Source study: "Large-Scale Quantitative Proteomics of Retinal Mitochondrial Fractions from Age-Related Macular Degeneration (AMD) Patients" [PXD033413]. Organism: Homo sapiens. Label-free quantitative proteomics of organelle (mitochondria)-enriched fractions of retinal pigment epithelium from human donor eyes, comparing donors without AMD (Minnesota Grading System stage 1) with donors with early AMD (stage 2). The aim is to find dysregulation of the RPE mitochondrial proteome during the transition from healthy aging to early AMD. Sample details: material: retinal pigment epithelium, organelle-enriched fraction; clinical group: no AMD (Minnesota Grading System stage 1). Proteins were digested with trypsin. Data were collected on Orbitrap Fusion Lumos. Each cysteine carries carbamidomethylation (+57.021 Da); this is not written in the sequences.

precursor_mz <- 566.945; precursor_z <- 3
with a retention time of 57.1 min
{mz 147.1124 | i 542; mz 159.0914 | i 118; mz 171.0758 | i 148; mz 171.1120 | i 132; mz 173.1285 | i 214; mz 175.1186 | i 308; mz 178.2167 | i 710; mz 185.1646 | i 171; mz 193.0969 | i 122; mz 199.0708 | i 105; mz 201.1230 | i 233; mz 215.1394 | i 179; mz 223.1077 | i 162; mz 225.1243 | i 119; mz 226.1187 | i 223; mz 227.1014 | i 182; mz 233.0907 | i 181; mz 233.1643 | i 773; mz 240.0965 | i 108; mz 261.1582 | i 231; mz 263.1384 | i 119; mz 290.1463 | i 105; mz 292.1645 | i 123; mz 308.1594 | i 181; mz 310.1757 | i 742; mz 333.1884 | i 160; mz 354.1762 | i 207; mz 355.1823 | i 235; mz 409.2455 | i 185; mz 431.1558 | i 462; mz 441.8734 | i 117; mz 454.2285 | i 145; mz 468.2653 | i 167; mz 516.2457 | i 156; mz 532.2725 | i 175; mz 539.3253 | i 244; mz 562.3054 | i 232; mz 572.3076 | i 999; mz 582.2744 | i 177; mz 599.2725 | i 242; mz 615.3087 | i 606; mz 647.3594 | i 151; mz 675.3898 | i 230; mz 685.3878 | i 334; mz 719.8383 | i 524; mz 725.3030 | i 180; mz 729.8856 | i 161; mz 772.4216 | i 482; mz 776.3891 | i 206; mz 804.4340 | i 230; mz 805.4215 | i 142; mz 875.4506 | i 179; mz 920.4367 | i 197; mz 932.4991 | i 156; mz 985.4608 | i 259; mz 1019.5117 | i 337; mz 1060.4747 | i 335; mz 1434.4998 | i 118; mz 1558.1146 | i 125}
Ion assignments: {"y1": 175.1186, "y2": 290.1463, "y5": 615.3087, "y5^2": 308.1594, "y9": 1060.4747, "y10^2": 599.2725, "y13^2": 719.8383, "y14^2": 776.3891, "b2": 261.1582, "b9": 985.4608, "a2": 233.1643}
Best hit: FIIGAHGCEVPVEDR (confidence 0.99)
Intensity explained: 25%
Backbone bonds with an ion: 8 of 14
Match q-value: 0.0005
Taxon: Homo sapiens
Stretches of unproven order: I3-A5, G7-E9, P11-E13